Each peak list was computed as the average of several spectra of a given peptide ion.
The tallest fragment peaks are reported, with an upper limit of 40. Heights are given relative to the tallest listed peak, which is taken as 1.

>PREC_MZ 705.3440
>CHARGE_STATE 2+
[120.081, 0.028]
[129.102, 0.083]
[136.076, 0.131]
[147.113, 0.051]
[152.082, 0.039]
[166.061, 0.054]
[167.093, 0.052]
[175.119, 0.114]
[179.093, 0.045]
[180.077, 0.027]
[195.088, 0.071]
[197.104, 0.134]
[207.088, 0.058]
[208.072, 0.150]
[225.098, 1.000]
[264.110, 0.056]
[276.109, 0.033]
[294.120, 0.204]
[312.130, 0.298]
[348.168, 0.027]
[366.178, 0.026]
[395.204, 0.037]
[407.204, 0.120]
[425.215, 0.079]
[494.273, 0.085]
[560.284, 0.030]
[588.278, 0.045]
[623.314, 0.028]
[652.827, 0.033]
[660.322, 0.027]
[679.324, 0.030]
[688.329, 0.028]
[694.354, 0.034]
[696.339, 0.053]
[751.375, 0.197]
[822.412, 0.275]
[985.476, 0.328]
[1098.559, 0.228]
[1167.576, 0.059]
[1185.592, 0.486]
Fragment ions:
136.08: Y immonium
175.12: y(1)
197.10: a(2)
207.09: b(2)-H2O
225.10: b(2)
294.12: b(3)-H2O
312.13: b(3)
395.20: y(3)
407.20: b(4)-H2O
425.22: b(4)
494.27: y(4)
560.28: a(5)
588.28: b(5)
623.31: y(5)
652.83: y(12)-H2O++
694.35: y(6)
696.34: p-H2O++
751.38: y(7)
822.41: y(8)
985.48: y(9)
1098.56: y(10)
1167.58: y(11)-H2O
1185.59: y(11)
Rank 1: SHSLYAGAEVGYR
Conf.: 99%
Chemical formula: C62H92N18O20
Cleavages seen: 10 of 12
Stretches of unproven order: S1-H2, G11-Y12

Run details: The sample was sourced from Escherichia coli. Ion dissociation was performed by HCD.